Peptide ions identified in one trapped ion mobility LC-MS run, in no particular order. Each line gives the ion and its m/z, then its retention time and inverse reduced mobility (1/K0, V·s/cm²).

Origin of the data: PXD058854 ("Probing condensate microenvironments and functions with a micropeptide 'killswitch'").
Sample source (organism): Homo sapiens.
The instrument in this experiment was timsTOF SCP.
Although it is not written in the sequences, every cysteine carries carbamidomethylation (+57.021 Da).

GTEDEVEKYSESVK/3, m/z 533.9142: 23.3 min, 1/K0 0.822
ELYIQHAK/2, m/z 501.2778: 15.8 min, 1/K0 0.860
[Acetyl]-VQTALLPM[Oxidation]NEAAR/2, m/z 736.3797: 32.9 min, 1/K0 1.007
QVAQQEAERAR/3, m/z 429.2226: 11.1 min, 1/K0 0.748
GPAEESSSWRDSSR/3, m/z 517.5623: 14.0 min, 1/K0 0.776
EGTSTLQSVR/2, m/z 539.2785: 16.2 min, 1/K0 0.856
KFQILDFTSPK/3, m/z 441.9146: 41.1 min, 1/K0 0.739
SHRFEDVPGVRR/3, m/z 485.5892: 15.7 min, 1/K0 0.777
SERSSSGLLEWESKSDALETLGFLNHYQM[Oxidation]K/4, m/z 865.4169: 49.2 min, 1/K0 1.072
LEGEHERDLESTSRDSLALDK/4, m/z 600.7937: 23.3 min, 1/K0 0.883
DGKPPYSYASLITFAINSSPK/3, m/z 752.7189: 55.2 min, 1/K0 1.026
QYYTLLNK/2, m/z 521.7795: 29.0 min, 1/K0 0.871
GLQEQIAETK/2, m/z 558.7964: 20.6 min, 1/K0 0.896
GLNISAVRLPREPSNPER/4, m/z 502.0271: 33.2 min, 1/K0 0.836
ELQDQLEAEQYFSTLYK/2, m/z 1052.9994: 48.8 min, 1/K0 1.200
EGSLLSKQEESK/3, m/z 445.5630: 14.4 min, 1/K0 0.754
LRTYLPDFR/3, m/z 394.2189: 34.5 min, 1/K0 0.714
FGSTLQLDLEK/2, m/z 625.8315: 38.6 min, 1/K0 0.952
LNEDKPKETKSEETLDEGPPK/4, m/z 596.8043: 14.9 min, 1/K0 0.911
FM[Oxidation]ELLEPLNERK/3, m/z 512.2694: 34.6 min, 1/K0 0.839
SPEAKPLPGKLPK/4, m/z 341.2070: 17.9 min, 1/K0 0.707
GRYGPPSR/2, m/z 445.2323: 11.4 min, 1/K0 0.791
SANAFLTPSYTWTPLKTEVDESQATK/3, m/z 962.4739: 46.7 min, 1/K0 1.043
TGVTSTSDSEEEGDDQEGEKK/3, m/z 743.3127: 11.5 min, 1/K0 0.959
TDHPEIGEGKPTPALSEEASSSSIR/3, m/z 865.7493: 25.9 min, 1/K0 0.992
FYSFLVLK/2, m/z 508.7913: 48.7 min, 1/K0 0.840
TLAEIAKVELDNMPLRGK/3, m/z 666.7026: 43.9 min, 1/K0 0.926
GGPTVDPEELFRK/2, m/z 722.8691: 37.5 min, 1/K0 1.007
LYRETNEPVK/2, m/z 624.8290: 13.3 min, 1/K0 0.946
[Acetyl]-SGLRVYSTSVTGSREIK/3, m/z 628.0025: 29.6 min, 1/K0 0.917
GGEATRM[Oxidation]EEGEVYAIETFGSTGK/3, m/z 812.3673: 41.5 min, 1/K0 1.042
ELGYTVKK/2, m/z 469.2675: 14.9 min, 1/K0 0.846
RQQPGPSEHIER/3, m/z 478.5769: 11.4 min, 1/K0 0.803
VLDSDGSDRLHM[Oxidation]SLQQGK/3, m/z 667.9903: 25.8 min, 1/K0 0.905
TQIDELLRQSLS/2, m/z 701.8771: 44.7 min, 1/K0 0.973
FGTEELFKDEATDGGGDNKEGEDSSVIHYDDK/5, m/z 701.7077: 34.5 min, 1/K0 0.972
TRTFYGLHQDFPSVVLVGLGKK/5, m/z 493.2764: 44.6 min, 1/K0 0.815